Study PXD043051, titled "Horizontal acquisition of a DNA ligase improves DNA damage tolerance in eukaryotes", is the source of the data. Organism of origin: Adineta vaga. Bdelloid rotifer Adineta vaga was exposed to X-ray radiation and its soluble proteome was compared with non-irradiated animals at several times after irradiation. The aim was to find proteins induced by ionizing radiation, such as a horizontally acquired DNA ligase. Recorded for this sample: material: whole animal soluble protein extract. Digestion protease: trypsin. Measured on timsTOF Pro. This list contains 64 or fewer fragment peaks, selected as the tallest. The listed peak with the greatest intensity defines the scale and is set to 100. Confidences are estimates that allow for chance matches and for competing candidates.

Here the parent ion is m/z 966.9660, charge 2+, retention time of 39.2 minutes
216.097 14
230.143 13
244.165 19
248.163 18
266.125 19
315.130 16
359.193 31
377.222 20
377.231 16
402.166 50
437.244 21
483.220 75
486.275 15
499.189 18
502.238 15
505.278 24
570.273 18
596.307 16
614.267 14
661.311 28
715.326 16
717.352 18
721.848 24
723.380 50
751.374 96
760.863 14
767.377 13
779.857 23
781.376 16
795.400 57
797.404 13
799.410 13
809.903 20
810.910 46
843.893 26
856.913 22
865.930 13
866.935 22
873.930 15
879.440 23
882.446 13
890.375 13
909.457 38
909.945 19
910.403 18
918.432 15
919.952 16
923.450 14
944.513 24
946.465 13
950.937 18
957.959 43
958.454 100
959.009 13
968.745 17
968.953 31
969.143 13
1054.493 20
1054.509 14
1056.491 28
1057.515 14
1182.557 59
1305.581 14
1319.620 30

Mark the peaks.
y2	248.163
y6	795.400
y7	923.450
y8	1054.493
y9	1182.557
y10	1319.620
y13++	809.903
y14++	873.930
y15++	909.457
b3	315.130
b4	402.166
b7	751.374
b8	879.440
b12++	715.326
y3-NH3	359.193
y4-H2O	486.275
b5-H2O	483.220
b6-H2O	596.307
a7	723.380
precursor-H2O++	957.959
precursor-NH3++	958.454
int. QS	216.097
int. HQ	266.125

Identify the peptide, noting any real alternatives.
DAQSVLHQMQYQQQTK, probability 0.99

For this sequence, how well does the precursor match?
The m/z calculates to 966.9653, so the error is +0.8 ppm.

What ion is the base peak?
m/z 958.454 is precursor-NH3++: the whole peptide after loss of ammonia.

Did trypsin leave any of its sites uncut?
None were missed.

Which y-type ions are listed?
y2, y6, y7, y8, y9, y10, y13, y14 and y15.